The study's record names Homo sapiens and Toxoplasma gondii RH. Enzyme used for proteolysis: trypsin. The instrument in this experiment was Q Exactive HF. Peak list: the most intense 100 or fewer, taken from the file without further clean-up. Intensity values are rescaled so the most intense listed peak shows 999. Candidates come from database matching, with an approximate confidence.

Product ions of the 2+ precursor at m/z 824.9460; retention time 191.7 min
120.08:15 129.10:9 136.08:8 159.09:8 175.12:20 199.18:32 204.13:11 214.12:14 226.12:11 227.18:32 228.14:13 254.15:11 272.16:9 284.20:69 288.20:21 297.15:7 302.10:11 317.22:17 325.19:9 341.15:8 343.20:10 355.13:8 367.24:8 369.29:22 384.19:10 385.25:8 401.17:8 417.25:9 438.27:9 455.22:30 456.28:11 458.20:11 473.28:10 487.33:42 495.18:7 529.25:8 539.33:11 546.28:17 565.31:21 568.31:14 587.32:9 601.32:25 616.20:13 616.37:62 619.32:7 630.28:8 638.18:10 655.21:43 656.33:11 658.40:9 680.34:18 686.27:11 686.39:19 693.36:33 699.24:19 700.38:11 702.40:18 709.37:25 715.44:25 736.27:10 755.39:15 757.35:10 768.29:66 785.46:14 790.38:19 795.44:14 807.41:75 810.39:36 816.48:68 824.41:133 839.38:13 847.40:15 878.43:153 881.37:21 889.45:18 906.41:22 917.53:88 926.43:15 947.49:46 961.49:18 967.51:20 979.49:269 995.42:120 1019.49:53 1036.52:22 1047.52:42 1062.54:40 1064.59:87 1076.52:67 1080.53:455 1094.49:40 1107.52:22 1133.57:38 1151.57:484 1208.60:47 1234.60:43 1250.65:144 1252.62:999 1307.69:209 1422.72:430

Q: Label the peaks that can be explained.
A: 120.08: F immonium; 175.12: y1; 199.18: a2; 227.18: b2; 284.20: b3; 288.20: y2; 343.20: int. GITA; 385.25: int. LGIT; 417.25: y3; 529.25: y4-NH3; 546.28: y4; 693.36: y5; 790.38: y6-NH3; 807.41: y6; 878.43: y7; 961.49: y8-H2O; 979.49: y8; 1080.53: y9; 1133.57: y10-H2O; 1151.57: y10; 1234.60: y11-H2O; 1252.62: y11; 1422.72: y13

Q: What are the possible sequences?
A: LLGITATTANFEELR, fairly high
Likely interfering peptide: GGVQGGEFTTVEGLLGK, charge 2, m/z 824.93; its peaks: 204.13: y2; 214.12: b3; 317.22: y3; 487.33: y5; 616.37: y6; 715.44: y7; 816.48: y8; 917.53: y9; 1307.69: y13